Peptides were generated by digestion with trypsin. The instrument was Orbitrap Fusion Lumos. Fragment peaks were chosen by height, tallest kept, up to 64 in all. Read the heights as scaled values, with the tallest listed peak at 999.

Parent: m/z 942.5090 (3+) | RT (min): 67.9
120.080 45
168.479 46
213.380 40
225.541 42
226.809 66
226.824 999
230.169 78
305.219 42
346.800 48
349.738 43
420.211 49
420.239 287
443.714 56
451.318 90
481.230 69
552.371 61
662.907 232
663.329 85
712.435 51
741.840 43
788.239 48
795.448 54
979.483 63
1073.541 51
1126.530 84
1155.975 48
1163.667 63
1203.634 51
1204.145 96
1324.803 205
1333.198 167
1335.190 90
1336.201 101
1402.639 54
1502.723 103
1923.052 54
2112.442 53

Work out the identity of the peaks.
451.318 (y1 +K[+304.2071]) | 552.371 (y2 +T) | 795.448 (y4 +NE) | 1324.803 (y6 +PK[+304.2071]) | 662.907 (y6++) | 712.435 (y7++ +V) | 1203.634 (y17++) | 420.239 (b1 +[+304.2071]-N[+0.9840]) | 663.329 (b4 +GGE) | 1126.530 (b9) | 1402.639 (b11 +FE) | 120.080 (imm F) | 1204.145 (y17++ isotope)

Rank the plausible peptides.
[+304.2071]-N[+0.9840]GGEATSGFFEVPK[+304.2071]NETK[+304.2071] - 99%

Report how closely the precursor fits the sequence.
From the calculated m/z, 942.5094, an error of -0.5 ppm follows.

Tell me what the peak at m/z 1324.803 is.
The peak at m/z 1324.803 belongs to y6, i.e. the last 6 residues (PKNETK), charge 1+.

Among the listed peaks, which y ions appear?
y1, y2, y4, y6, y7 and y17.